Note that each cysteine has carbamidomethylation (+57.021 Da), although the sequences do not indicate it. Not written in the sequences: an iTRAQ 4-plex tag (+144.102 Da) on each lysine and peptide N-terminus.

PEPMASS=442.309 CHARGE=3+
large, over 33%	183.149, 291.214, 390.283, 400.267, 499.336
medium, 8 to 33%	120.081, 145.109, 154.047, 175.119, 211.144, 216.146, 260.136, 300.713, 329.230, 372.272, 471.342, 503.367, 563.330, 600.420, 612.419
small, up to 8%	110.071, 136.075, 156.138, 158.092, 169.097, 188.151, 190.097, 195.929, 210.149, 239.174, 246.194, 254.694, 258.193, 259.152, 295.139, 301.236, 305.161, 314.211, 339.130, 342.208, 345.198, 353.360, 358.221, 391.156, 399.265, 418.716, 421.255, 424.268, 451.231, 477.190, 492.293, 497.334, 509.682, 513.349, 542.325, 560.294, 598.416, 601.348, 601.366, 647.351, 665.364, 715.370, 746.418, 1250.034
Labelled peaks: y1+ +K 291.214, y2+ +V 390.283, y3+ +L 503.367, y4+ +P 600.420, y4++ 300.713, b1+ +A 216.146, b2+ +L 329.230, b3+ +A 400.267, b4+ +V 499.336, b5+ +L 612.419, a1+ 188.151, a2+ 301.236, a3+ 372.272, a4+ 471.342, LP-CO internal 183.149, LP internal 211.144, whole tag 145.109
Rank 1: ALAVLLPLVK, 0.99
Mods: only the fixed ones | Share of listed intensity explained: 72% | Source protein: Mitogen-activated protein kinase kinase kinase 6 (Map3k6, Q9WTR2) | Residues: 335-344 | Organism: Mus musculus | Measured neutral mass: 1323.905 Da | Order not fixed by the main ion series: none

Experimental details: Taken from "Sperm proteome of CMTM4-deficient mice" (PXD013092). Organism: Mus musculus. Recorded for this sample: material: sperm; itraq mix: Cmtm4 knockout and wild type. For digestion, trypsin was used. Note that the instrument was Q Exactive.